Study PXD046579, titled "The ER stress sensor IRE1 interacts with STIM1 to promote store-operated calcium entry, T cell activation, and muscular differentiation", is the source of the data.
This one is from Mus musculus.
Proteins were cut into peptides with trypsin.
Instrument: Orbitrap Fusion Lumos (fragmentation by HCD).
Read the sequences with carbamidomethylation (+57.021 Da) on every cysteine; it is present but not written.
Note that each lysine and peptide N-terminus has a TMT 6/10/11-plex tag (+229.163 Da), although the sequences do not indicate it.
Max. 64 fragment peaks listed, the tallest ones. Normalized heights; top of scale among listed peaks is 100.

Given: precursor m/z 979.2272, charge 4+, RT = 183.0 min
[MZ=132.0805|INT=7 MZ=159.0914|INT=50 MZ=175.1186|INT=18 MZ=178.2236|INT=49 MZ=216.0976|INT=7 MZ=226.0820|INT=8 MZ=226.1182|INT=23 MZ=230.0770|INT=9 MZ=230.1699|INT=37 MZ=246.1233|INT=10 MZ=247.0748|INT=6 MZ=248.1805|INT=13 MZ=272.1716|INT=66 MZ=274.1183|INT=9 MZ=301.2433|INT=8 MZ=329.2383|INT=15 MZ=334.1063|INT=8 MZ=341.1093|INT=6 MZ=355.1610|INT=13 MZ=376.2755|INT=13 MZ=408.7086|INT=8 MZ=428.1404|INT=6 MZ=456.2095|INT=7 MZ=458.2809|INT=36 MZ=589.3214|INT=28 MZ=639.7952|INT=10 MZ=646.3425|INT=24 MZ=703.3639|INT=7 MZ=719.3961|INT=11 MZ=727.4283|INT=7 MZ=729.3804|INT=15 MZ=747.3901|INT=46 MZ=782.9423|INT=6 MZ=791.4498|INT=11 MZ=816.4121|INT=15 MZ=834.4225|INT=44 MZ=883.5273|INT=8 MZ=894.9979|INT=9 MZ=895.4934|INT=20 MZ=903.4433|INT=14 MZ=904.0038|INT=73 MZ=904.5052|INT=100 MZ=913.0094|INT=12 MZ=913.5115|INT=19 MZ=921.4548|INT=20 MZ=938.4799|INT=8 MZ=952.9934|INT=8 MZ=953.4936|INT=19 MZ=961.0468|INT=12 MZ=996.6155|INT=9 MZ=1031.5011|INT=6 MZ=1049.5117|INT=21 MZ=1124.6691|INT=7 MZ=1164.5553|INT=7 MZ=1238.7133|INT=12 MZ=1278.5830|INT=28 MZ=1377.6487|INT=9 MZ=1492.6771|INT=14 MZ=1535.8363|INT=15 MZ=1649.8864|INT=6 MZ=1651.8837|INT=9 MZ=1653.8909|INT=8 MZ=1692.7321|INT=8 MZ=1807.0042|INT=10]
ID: VEMGTSSQNDVDMSWIPQETLNQINKAS(ph)PR
Probability: 0.99
Modified residues: phosphorylation on S28 | Theoretical neutral mass: 3912.8793 Da | Precursor error: +0.1 ppm | Explained intensity: 75% | From protein: Translocon-associated protein subunit alpha (Ssr1, Q9CY50) | Residues: 241-270 | Organism: Mus musculus | Precursor neutral mass: 3912.880 Da | Residues the ladder does not order: N9-D10, M13-I16, P17-S28
Assigned peaks: y1 at 175.1186, y2 at 272.1716, y14^2+ at 952.9934, b1 at 329.2383, b2 at 458.2809, b3 at 589.3214, b4 at 646.3425, b5 at 747.3901, b6 at 834.4225, b7 at 921.4548, b8 at 1049.5117, b10 at 1278.5830, b11 at 1377.6487, b12 at 1492.6771, y6-H3PO4 at 883.5273, y7-H3PO4 at 996.6155, y8-H3PO4 at 1124.6691, y9-H3PO4 at 1238.7133, y12-H3PO4^2+ at 791.4498, y14-H3PO4 at 1807.0042, y14-H3PO4^2+ at 904.0038, b5-H2O at 729.3804, b6-H2O at 816.4121, b7-H2O at 903.4433, b8-H2O at 1031.5011, b14-H2O at 1692.7321, a1 at 301.2433, a5 at 719.3961, internal-SQ at 216.0976, internal-PQ at 226.1182, internal-ND at 230.0770, internal-SW-CO at 246.1233, internal-DM at 247.0748, internal-SW at 274.1183, internal-DMS at 334.1063, internal-PQE at 355.1610, internal-PQET at 456.2095, imm. W at 159.0914, tag ion at 230.1699, y14-H3PO4^2+ iso1 at 904.5052